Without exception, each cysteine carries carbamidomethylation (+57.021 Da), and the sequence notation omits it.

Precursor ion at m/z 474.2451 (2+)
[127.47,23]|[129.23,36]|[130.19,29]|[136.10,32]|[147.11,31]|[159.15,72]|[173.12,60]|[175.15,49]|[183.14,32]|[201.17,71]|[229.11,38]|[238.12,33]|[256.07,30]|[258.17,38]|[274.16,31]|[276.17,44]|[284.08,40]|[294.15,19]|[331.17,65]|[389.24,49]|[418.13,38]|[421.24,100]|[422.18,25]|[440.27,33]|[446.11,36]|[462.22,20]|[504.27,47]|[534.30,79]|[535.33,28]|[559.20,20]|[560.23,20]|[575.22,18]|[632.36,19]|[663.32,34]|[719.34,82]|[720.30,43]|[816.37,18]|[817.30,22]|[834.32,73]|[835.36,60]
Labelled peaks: {"147.11": "y1", "276.17": "y2", "389.24": "y3", "575.22": "y4", "632.36": "y5", "719.34": "y6", "834.32": "y7", "229.11": "b2", "559.20": "b5", "816.37": "y7-H2O", "817.30": "y7-NH3", "201.17": "a2", "159.15": "immonium W", "720.30": "y6 13C"}
Candidate: IDSGWLEK (99%)
Chemical formula: C43H66N10O14
Explained intensity: 37%
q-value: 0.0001
Species: Trichodesmium erythraeum
Precursor neutral mass: 946.476 Da

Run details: Sampled organism(s): Trichodesmium erythraeum IMS101. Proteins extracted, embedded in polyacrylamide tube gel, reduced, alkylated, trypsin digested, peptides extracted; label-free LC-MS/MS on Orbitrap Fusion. Experimental condition: strain: IMS101. Proteolytic enzyme: trypsin. Tandem mass spectra were obtained on Orbitrap Fusion. MS2 resolution: low (0.5 m/z tolerance).